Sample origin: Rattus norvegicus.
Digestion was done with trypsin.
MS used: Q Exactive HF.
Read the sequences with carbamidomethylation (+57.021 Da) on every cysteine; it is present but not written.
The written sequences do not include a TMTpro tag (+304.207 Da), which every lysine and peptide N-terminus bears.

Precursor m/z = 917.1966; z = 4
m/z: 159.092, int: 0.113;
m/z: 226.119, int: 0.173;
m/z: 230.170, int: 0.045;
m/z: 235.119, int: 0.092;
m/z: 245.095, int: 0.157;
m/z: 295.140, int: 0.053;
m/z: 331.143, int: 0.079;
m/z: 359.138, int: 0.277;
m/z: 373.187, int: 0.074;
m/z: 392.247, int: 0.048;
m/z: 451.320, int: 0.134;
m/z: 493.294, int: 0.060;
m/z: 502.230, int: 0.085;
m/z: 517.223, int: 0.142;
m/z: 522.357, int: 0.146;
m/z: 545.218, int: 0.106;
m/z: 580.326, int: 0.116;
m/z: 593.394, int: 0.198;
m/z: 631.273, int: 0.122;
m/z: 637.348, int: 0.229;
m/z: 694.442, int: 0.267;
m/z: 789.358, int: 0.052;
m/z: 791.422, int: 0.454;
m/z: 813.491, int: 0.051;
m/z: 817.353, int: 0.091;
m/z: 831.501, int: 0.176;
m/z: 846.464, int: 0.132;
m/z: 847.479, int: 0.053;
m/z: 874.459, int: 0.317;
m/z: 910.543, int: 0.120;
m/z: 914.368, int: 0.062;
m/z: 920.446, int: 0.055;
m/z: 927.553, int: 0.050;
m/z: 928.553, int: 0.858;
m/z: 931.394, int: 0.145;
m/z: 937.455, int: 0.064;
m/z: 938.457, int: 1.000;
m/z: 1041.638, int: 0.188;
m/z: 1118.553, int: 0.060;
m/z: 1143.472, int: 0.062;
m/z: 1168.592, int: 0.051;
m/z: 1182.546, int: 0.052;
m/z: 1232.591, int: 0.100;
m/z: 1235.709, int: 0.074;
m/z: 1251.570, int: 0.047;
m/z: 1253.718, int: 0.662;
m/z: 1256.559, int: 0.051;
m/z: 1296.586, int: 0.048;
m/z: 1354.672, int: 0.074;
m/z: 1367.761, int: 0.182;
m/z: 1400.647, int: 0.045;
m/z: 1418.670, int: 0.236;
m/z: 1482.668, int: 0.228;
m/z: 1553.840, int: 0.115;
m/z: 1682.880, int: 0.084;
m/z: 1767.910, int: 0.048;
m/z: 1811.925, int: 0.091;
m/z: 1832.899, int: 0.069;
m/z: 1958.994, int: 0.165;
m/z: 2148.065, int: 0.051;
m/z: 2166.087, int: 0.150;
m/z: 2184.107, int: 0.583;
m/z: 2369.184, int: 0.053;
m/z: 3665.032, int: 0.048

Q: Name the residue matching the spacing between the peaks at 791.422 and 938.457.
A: The observed gap, 147.035, agrees with the residue mass of methionine (M) with oxidation, 147.035.

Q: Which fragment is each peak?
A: 451.320 y1; 522.357 y2; 593.394 y3; 694.442 y4; 831.501 y5; 928.553 y6; 1041.638 y7; 1253.718 y9; 1367.761 y10; 1553.840 y11; 1682.880 y12; 1811.925 y13; 1958.994 y14; 2184.107 y16; 392.247 b1; 493.294 b2; 580.326 b3; 637.348 b4; 791.422 b6; 938.457 b7; 1182.546 b9; 1296.586 b10; 1482.668 b11; 813.491 y5-18; 910.543 y6-18; 1235.709 y9-18; 2166.087 y16-18; 874.459 b7-64; 920.446 b7-18; 1118.553 b9-64; 1232.591 b10-64; 1418.670 b11-64; 226.119 int(PQ); 235.119 int(PH); 245.095 int(M[+15.9949]P); 359.138 int(PM[+15.9949]N); 373.187 int(PQF); 502.230 int(PQFE); 545.218 int(PM[+15.9949]NW); 631.273 int(PQFEE); 817.353 int(PQFEEW); 159.092 Imm-W

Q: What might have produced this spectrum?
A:
1. STSGPGM[+15.9949]PM[+15.9949]NWPQFEEWNPDLPHTAAK (almost certain)

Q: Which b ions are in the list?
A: b1, b2, b3, b4, b6, b7, b9, b10 and b11.

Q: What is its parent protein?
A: Protein kinase C and casein kinase substrate in neurons protein 1 (Pacsin1, Q9Z0W5), residues 286 to 312.

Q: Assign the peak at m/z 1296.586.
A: The annotation at m/z 1296.586 is b10, which stands for the first 10 residues (STSGPGMPMN), charge 1+.

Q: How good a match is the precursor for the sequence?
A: m/z calculated: 917.1967. Resulting error: -0.1 ppm.